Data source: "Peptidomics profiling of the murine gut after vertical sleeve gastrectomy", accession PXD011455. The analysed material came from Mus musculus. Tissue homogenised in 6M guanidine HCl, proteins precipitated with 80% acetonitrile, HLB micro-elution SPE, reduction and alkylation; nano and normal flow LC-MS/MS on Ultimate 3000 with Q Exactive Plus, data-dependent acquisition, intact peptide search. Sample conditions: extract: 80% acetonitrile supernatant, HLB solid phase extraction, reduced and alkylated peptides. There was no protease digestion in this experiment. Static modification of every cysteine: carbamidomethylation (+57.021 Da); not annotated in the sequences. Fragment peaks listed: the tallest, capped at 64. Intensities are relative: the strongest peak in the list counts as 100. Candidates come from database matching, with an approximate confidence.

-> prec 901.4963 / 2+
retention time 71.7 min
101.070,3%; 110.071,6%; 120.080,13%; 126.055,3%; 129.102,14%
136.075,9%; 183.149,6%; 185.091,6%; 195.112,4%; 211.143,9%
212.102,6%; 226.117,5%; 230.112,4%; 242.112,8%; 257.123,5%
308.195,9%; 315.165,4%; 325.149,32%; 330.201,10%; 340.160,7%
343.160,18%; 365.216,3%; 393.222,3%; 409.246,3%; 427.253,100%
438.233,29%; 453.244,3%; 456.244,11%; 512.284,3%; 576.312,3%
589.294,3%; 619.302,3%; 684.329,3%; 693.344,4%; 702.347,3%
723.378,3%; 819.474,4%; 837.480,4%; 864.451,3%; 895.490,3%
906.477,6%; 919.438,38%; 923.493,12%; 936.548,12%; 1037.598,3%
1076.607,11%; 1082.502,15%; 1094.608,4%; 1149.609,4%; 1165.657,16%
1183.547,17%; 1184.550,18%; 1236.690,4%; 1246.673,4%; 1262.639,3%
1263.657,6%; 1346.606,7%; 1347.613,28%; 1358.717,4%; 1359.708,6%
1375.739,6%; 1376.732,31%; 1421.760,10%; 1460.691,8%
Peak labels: y4 at 427.253; F immonium at 120.080; b9 at 923.493; y3 at 330.201; internal PIP at 308.195; internal PQN at 340.160; b13 at 1375.739; internal NSL at 315.165; internal LPQN at 453.244; b7 at 723.378; internal PGPI at 365.216; b5 at 512.284; Q immonium at 101.070; y4-H2O at 409.246; b12 at 1262.639; internal PGPIPN at 576.312
Ranked matches:
1. FPGPIPNSLPQNIPPLT [90%]
Modified residues: none
Formula: C85H132N20O23
Calculated mass: 1800.9774 Da
Matched intensity: 29%
Bonds covered: 6 of 16
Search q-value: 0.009
Species: Bos taurus